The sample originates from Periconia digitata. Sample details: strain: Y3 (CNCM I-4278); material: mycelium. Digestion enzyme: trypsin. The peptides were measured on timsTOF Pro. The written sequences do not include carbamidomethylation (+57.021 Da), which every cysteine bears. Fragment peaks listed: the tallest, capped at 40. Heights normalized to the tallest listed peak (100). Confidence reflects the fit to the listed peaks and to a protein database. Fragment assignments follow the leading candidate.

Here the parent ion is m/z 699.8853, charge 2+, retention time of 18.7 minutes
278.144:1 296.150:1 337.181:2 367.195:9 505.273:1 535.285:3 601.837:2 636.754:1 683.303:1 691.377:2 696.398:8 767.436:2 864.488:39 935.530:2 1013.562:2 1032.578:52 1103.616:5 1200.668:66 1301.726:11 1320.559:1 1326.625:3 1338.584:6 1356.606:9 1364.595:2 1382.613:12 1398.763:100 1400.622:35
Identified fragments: 367.195 is b4; 505.273 is internal PAPAPA; 535.285 is b6; 691.377 is prec-NH3^2; 696.398 is y6; 767.436 is y7; 864.488 is y8; 935.530 is y9; 1032.578 is y10; 1103.616 is y11; 1200.668 is y12; 1301.726 is y13; 1398.763 is prec
Best candidate: PTPAPAPAPEPVVR
Estimated confidence: 99%
Modifications: none | Calculated monoisotopic mass: 1397.7667 Da | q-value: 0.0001 | Source protein: Coronin (PDIGIT_LOCUS10361, A0A9W4XX81) | Neutral mass: 1397.756 Da